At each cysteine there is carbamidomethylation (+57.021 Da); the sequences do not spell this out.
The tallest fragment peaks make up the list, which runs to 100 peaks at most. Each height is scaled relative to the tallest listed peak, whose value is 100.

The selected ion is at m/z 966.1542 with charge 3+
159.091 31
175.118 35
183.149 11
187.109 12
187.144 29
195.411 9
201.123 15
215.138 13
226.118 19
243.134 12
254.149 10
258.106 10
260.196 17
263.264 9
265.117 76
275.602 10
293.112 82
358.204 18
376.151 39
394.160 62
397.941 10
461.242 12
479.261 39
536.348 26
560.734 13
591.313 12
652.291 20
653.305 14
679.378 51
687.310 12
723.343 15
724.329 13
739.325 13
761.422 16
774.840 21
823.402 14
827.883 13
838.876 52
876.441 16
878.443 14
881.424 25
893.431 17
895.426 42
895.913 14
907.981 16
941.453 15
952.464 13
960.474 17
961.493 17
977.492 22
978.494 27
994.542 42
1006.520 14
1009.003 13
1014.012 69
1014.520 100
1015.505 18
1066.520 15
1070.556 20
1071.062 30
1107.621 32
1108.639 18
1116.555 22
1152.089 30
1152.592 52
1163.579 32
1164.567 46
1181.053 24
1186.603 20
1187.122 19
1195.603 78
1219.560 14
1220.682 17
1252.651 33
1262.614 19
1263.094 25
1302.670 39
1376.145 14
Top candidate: YETLSYLPDLSVEQLLSEIEYLLK plus a potassium ion in place of a proton (+37.956 Da), site not determined (probable, 90%)
Protein: Ribulose bisphosphate carboxylase small subunit, chloroplastic (rbcS, A0A0S4IJL0)
Residues: 69-92
Precursor neutral mass: 2895.441 Da
Peak annotations:
187.144: y3²⁺
260.196: y2
265.117: a2
293.112: b2
376.151: b3-H2O
394.160: b3
536.348: y4
739.325: b6-H2O
907.981: y15²⁺
960.474: precursor-NH3³⁺
994.542: y8
1014.012: y17²⁺
1014.520: y17²⁺+i
1070.556: y18²⁺
1071.062: y18²⁺+i
1107.621: y9
1152.089: y19²⁺
1152.592: y19²⁺+i
1186.603: y20-H2O²⁺
1302.670: y22²⁺

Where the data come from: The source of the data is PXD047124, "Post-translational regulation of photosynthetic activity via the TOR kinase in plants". Biological source: Nicotiana benthamiana. Experimental condition: material: leaf; treatment: biotin labelling; time: 30 min; extract: streptavidin enrichment of biotinylated proteins. Protease: trypsin. The fragmentation method was HCD, and the measurements were made on Q Exactive.